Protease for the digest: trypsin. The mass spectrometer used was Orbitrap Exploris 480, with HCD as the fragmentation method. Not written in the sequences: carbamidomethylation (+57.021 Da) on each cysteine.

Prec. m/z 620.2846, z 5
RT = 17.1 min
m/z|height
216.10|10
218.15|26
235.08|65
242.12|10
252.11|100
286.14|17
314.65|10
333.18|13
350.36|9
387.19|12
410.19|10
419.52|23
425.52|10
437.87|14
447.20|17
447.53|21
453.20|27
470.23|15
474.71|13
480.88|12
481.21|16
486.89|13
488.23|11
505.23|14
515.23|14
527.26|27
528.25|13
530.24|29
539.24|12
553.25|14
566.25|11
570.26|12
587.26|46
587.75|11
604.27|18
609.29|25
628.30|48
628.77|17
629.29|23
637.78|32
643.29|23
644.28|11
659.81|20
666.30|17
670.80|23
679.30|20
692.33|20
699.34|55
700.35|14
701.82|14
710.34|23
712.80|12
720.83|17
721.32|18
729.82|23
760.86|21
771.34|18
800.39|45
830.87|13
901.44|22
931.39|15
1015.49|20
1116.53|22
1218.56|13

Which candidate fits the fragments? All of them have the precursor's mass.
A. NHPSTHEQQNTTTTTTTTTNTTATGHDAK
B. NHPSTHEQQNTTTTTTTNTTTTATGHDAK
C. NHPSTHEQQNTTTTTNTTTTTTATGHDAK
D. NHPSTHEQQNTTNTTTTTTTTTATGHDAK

NHPSTHEQQNTTTTTTTTTNTTATGHDAK (A). The b and y ions that match come to 21 for A, 19 for B, 17 for C and 15 for D.

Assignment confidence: 0.99
Marked peaks: y2 (218.15) | y3 (333.18) | y4 (470.23) | y5 (527.26) | y6 (628.30) | y6^2 (314.65) | y7 (699.34) | y8 (800.39) | y9 (901.44) | y10 (1015.49) | y11 (1116.53) | y12^2 (609.29) | y13^2 (659.81) | y14^2 (710.34) | y15^2 (760.86) | b2 (252.11) | b8 (931.39) | b9^2 (530.24) | b10^2 (587.26) | b11^2 (637.78) | b11^3 (425.52) | y4-NH3 (453.20) | y14-NH3^2 (701.82) | b2-NH3 (235.08) | b11-H2O^2 (628.77) | b12-H2O^2 (679.30) | b13-H2O^2 (729.82) | b15-H2O^2 (830.87) | int NT (216.10) | int PST (286.14)